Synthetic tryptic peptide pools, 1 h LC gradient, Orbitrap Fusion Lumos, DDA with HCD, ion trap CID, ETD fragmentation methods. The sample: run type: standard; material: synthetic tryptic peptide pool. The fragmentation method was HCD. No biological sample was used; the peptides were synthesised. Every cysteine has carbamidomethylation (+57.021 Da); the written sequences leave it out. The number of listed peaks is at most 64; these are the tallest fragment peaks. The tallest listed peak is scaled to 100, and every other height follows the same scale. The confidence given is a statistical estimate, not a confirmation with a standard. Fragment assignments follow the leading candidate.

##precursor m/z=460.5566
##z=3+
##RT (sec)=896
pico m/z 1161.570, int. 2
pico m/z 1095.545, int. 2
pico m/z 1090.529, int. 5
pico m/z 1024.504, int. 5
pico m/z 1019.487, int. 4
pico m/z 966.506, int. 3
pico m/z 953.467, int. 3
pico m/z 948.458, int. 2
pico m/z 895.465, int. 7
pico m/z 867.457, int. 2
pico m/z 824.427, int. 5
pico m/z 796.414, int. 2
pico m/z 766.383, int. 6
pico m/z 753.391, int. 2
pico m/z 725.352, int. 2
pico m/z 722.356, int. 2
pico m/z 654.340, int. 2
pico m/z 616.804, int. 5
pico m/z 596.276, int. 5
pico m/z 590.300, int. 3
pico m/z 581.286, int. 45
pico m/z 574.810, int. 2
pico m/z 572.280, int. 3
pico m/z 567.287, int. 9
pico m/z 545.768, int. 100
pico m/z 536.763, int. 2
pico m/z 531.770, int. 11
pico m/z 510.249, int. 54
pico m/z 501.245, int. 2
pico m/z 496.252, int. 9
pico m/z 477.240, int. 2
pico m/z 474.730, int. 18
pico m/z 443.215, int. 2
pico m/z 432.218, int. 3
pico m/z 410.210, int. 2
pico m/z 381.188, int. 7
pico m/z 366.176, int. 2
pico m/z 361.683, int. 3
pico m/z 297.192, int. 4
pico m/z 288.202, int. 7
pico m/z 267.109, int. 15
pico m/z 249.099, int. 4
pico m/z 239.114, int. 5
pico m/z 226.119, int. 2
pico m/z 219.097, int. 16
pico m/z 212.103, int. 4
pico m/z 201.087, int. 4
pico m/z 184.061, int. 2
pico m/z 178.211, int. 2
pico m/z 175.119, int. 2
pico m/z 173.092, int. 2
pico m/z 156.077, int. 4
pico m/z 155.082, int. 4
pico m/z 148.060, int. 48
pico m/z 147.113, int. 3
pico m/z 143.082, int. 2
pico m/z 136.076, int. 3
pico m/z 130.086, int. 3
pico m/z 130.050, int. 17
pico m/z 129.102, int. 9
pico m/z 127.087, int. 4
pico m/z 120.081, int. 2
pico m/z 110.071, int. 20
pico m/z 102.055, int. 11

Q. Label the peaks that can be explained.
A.
* 102.055 = E immonium
* 110.071 = H immonium
* 130.050 = y1-H2O
* 143.082 = internal-AA
* 148.060 = y1
* 201.087 = y2-H2O
* 219.097 = y2
* 239.114 = a2
* 249.099 = b2-H2O
* 267.109 = b2
* 361.683 = b6²⁺
* 366.176 = b3
* 410.210 = b7²⁺
* 474.730 = b8²⁺
* 501.245 = b9-H2O²⁺
* 510.249 = b9²⁺
* 536.763 = b10-H2O²⁺
* 545.768 = b10²⁺
* 572.280 = b11-H2O²⁺
* 581.286 = b11²⁺
* 616.804 = b12²⁺
* 722.356 = b6
* 948.458 = b8
* 1019.487 = b9
* 1090.529 = b10
* 1095.545 = y11-H2O
* 1161.570 = b11

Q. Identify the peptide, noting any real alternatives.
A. HEVERAPEAAAAE (0.99)

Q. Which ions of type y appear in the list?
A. y1 and y2.

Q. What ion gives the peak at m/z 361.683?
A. m/z 361.683 represents b6²⁺, namely the first 6 residues (HEVERA), charge 2+.

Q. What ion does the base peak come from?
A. The peak at m/z 545.768 comes from b10²⁺, that is, the first 10 residues (HEVERAPEAA), charge 2+.

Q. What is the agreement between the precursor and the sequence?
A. The error is +0.2 ppm relative to the theoretical m/z of 460.5565.